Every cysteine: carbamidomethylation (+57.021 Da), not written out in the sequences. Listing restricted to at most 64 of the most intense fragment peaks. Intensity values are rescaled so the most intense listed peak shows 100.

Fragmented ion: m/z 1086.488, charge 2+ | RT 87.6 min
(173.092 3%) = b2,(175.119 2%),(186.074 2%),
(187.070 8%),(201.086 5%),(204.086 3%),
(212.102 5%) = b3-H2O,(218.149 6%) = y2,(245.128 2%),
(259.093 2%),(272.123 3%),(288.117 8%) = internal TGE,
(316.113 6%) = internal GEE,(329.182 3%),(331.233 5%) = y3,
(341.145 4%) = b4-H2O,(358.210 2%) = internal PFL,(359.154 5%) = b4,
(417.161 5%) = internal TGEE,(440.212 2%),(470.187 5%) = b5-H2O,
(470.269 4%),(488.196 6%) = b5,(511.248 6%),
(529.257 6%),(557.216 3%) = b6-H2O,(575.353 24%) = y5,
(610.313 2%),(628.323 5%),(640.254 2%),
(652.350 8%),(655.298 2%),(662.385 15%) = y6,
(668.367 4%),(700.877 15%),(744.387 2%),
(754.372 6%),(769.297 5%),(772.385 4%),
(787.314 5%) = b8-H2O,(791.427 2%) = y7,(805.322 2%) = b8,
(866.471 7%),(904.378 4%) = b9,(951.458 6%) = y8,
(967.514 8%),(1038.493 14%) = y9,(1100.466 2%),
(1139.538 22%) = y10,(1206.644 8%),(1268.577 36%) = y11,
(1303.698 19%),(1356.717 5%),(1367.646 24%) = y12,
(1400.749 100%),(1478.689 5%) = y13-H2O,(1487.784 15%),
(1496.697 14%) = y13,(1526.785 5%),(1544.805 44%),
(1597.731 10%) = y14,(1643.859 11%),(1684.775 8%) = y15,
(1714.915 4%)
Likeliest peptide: ATGEESTQ[Deamidated]VETSCESPFLAK
Reliability: 0.99
Modifications: deamidation on Q8; Matched intensity: 43%; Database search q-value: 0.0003; Order not shown by the fragments: A1-T2, G3-E4, P16-F17, A19-K20

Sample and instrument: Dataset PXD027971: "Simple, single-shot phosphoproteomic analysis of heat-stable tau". Species listed for the study: Macaca mulatta and Rattus norvegicus. Digest: trypsin. Run on Q Exactive.